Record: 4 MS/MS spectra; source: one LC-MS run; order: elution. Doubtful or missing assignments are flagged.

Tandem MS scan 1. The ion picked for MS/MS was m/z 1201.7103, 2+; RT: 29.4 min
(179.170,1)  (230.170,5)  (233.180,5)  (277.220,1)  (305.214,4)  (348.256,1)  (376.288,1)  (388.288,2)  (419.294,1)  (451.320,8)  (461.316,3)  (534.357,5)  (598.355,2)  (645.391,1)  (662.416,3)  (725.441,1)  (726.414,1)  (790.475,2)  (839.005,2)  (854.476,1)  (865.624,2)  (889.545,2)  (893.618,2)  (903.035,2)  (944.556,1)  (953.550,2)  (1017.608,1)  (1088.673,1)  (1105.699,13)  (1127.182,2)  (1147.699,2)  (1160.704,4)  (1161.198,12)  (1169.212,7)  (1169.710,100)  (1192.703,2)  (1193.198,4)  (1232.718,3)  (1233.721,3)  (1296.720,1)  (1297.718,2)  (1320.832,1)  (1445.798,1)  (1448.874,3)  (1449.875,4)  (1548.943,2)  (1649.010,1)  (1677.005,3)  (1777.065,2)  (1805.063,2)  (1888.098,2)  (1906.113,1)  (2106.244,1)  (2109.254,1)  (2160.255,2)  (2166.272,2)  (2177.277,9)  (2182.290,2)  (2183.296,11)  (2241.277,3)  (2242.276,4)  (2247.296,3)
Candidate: [TMTpro]-RK[TMTpro]PDTIEVQQM[Oxidation]K[TMTpro] isolated at M+1 90%
Bonds covered: 8 of 11; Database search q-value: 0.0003
Explained peaks: 451.320 y1 | 598.355 y2 | 726.414 y3 | 854.476 y4 | 953.550 y5 | 1296.720 y8 | 461.316 b1 | 893.618 b2 | 1105.699 b4 | 1448.874 b7 | 534.357 y2-CH4SO | 662.416 y3-CH4SO | 790.475 y4-CH4SO | 889.545 y5-CH4SO | 1232.718 y8-CH4SO | 1088.673 b4-NH3 | 865.624 a2 | 1169.212 precursor-CH4SO^2+ | 1192.703 precursor-NH3^2+ | 305.214 whole tag | 1169.710 precursor-CH4SO^2+ M+1 | 1193.198 precursor-NH3^2+ M+1 | 1233.721 y8-CH4SO M+1 | 1297.718 y8 M+1 | 1449.875 b7 M+1

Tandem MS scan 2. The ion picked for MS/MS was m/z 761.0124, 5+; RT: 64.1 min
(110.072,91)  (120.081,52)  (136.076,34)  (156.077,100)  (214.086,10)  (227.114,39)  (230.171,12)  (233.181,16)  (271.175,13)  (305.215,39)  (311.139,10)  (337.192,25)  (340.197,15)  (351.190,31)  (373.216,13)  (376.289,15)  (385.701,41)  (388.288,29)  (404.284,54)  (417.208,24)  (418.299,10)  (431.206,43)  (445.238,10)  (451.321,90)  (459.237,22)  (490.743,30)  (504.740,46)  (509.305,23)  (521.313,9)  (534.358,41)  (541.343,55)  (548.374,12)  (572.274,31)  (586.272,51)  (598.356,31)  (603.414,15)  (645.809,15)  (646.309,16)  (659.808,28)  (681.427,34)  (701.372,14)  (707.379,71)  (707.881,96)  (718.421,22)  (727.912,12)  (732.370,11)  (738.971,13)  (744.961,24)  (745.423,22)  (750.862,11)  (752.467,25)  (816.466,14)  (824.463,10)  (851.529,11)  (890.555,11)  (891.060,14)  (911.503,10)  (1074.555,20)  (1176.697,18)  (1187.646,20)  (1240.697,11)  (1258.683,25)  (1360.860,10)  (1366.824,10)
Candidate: [TMTpro]-VHC[Carbamidomethyl]C[Carbamidomethyl]FYFISPFGHGLK[TMTpro]PLDVAFM[Oxidation]K[TMTpro] isolated at M+2 99%
Bonds covered: 12 of 23; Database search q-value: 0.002; Taxon: Homo sapiens
Explained peaks: 451.321 y1 | 598.356 y2 | 745.423 y3 | 373.216 y3^2+ | 816.466 y4 | 1240.697 y8 | 404.284 b1 | 541.343 b2 | 271.175 b2^2+ | 701.372 b3 | 351.190 b3^2+ | 431.206 b4^2+ | 504.740 b5^2+ | 586.272 b6^2+ | 659.808 b7^2+ | 534.358 y2-CH4SO | 681.427 y3-CH4SO | 752.467 y4-CH4SO | 851.529 y5-CH4SO | 1176.697 y8-CH4SO | 750.862 b9-H2O^2+ | 376.289 a1 | 311.139 int FY | 603.414 int GLK[TMTpro] | 110.072 H immonium | 120.081 F immonium | 136.076 Y immonium | 305.215 whole tag

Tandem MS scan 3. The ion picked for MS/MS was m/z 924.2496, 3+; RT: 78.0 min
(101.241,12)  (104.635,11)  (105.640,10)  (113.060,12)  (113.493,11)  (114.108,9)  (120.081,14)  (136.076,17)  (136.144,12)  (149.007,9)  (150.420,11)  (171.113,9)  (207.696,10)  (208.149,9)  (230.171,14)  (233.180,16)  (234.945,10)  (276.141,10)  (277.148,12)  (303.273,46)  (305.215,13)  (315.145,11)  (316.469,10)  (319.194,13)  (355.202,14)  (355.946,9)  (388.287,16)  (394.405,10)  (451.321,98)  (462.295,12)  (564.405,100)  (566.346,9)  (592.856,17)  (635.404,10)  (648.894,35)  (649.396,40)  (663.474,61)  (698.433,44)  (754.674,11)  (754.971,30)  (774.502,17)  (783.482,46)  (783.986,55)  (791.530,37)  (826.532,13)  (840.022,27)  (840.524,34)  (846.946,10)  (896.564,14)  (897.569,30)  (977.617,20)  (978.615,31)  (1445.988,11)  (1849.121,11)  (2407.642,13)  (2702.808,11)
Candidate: [TMTpro]-EGK[TMTpro]PYLVLGLLWQVIK[TMTpro] isolated at M+2 99%
Bonds covered: 11 of 15; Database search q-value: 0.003; Taxon: Homo sapiens
Explained peaks: 451.321 y1 | 564.405 y2 | 663.474 y3 | 791.530 y4 | 977.617 y5 | 462.295 b3^2+ | 648.894 b6^2+ | 698.433 b7^2+ | 754.971 b8^2+ | 783.482 b9^2+ | 840.022 b10^2+ | 896.564 b11^2+ | 774.502 y4-NH3 | 171.113 int LG | 315.145 int WQ | 136.076 Y immonium | 305.215 whole tag | 649.396 b6^2+ M+1 | 783.986 b9^2+ M+1 | 840.524 b10^2+ M+1 | 978.615 y5 M+1

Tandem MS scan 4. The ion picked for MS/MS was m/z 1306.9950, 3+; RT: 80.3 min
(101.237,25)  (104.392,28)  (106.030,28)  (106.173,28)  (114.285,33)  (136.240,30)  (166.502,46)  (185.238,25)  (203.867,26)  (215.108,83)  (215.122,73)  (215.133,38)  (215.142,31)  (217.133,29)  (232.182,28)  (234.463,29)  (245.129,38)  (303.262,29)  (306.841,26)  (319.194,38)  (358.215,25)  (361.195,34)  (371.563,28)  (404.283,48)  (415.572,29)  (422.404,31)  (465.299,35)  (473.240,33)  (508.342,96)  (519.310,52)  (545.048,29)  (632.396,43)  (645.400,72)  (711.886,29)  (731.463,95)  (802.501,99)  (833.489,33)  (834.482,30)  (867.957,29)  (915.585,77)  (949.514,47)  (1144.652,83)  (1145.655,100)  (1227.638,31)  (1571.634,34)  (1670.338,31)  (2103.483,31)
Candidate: [TMTpro]-VDIVAINDPFIDLN[Deamidated]YMVYMFQYDSTHGK[TMTpro] isolated at M+1 60%; alternatively [TMTpro]-VDIVAINDPFIDLNYMVYMFQ[Deamidated]YDSTHGK[TMTpro] isolated at M+1 15%; alternatively [TMTpro]-VDIVAIN[Deamidated]DPFIDLNYMVYMFQYDSTHGK[TMTpro] isolated at M+1 10%; alternatively [TMTpro]-VDIVAINDPFIDLNYMVYMFQYDSTHGK[TMTpro] isolated at M+2 5%
The extra dalton could be deamidation or an isotope peak.
Taxon: Homo sapiens
Explained peaks, assuming the first: 508.342 y2 | 645.400 y3 | 404.283 b1 | 519.310 b2 | 632.396 b3 | 731.463 b4 | 802.501 b5 | 915.585 b6 | 1144.652 b8 | 358.215 int PFI | 473.240 int DPFI | 1145.655 b8 M+1

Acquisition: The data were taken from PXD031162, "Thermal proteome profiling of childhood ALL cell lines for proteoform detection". The analysed material came from Homo sapiens. Conditions of this sample: material: cells; health: childhood B cell precursor acute lymphoblastic leukemia; extract: soluble protein after heat treatment; fraction: 55. Cleaved with trypsin. Spectra were recorded on Q Exactive HF using HCD fragmentation.